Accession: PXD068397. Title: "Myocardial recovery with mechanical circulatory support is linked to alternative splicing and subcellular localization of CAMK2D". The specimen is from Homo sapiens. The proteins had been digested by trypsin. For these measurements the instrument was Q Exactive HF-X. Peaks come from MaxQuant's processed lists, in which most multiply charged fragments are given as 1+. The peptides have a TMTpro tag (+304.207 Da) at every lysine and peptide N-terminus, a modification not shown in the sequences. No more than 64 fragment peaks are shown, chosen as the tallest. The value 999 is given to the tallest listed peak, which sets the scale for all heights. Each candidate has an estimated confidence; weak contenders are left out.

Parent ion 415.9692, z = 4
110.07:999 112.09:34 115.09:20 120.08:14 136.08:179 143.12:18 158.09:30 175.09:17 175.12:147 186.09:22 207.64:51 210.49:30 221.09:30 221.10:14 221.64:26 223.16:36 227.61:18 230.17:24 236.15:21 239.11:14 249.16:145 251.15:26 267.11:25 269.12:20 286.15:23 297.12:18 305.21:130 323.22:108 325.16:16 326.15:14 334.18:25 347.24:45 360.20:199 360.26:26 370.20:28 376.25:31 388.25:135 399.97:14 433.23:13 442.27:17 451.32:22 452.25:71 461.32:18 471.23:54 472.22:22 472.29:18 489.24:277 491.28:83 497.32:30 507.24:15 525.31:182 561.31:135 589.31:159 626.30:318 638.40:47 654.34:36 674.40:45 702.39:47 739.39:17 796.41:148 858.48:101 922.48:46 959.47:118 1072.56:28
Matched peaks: 175.12 y1, 360.20 y3, 489.24 y4, 626.30 y5, 739.39 y6, 370.20 y6++, 796.41 y7, 959.47 y8, 1072.56 y9, 452.25 b1, 589.31 b2, 702.39 b3, 433.23 b4++, 922.48 b5, 158.09 y1-NH3, 286.15 y2-NH3, 471.23 y4-H2O, 472.22 y4-NH3, 525.31 b2-CH4SO, 638.40 b3-CH4SO, 858.48 b5-CH4SO, 561.31 a2, 674.40 a3, 399.97 precursor-CH4SO++++, 186.09 internal GQ, 221.09 internal YG, 223.16 internal HL-CO, 239.11 internal HE-CO, 251.15 internal HL, 267.11 internal HE, 334.18 internal LYG, 110.07 imm. H, 112.09 imm. R-NH3, 136.08 imm. Y, 305.21 whole tag
First choice: M[+15.9949]HLYGLHEGQR
Conf.: 99%
Chemical formula: C66[13C]7H114N20[15N]2O20S
Mass error: +0.1 ppm
Share of listed intensity explained: 78%
Cleavages seen: 9 of 10
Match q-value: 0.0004
Species: Homo sapiens